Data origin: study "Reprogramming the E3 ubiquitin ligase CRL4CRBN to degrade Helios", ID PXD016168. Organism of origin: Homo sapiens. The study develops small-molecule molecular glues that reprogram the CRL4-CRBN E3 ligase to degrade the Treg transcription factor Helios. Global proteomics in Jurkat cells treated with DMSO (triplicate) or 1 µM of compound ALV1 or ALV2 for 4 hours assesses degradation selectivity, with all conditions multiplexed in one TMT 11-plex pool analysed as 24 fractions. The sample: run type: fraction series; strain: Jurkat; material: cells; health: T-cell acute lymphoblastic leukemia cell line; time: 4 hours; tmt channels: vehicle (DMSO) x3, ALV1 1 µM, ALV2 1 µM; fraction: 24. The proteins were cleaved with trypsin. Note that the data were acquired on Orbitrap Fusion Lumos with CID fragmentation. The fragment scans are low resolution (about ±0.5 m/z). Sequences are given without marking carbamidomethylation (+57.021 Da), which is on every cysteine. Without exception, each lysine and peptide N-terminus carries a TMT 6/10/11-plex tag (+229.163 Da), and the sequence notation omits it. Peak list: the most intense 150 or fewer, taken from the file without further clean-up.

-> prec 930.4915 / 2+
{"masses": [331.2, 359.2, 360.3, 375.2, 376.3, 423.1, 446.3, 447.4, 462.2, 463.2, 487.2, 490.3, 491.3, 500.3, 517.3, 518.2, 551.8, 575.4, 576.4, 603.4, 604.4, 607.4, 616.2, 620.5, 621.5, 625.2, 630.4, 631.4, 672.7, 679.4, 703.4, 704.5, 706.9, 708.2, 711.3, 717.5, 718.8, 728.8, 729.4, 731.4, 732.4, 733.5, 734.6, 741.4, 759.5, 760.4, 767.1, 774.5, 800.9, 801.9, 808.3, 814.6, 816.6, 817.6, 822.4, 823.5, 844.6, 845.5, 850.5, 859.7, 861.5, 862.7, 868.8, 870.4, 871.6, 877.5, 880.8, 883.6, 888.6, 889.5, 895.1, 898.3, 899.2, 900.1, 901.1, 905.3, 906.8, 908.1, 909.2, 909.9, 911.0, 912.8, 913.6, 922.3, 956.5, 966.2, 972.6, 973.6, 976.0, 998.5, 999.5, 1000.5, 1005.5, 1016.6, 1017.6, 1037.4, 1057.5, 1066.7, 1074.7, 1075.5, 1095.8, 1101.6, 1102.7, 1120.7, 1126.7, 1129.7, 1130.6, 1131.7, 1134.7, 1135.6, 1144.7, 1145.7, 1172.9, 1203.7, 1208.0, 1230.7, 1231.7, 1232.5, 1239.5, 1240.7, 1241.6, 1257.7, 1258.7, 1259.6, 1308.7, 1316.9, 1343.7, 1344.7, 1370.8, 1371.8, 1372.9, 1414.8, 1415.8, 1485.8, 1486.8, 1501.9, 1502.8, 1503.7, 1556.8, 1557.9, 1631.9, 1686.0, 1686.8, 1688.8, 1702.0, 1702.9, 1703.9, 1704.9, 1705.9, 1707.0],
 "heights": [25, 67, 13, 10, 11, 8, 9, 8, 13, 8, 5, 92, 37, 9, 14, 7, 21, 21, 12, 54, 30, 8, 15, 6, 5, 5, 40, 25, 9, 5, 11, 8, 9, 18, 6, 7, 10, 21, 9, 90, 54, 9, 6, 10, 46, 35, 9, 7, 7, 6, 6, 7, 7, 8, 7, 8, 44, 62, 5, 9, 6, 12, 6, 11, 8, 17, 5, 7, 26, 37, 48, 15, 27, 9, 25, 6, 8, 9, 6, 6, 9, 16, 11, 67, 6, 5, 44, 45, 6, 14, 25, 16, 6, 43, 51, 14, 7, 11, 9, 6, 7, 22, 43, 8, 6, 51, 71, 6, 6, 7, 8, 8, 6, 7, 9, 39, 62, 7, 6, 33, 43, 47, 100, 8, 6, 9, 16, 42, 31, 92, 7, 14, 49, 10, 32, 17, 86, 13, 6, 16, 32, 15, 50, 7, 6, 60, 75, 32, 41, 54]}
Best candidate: EMIQLQEELAAAER
Probability correct: 99%
Chemical formula: C76[13C]4H135N20[15N]O27S; Calculated mass: 1858.9662 Da; Mass error: +1.2 ppm; Intensity explained: 33%; Protein: Myosin-9 (MYH9, P35579); Termini: one end was not made by the enzyme
Annotated peaks: 331.2 is a(1), 359.2 is b(1), 360.3 is b(1) M+1, 375.2 is y(3), 446.3 is y(4), 462.2 is a(2), 490.3 is b(2), 491.3 is b(2) M+1, 500.3 is y(5)-NH3, 517.3 is y(5), 575.4 is a(3), 603.4 is b(3), 630.4 is y(6), 703.4 is a(4), 731.4 is b(4), 732.4 is b(4) M+1, 741.4 is y(7)-H2O, 759.5 is y(7), 816.6 is a(5), 844.6 is b(5), 888.6 is y(8), 972.6 is b(6), 998.5 is y(9)-H2O, 1016.6 is y(9), 1101.6 is b(7), 1129.7 is y(10), 1230.7 is b(8), 1257.7 is y(11), 1343.7 is b(9), 1370.8 is y(12), 1414.8 is b(10), 1485.8 is b(11), 1501.9 is y(13), 1556.8 is b(12), 1686.0 is b(13)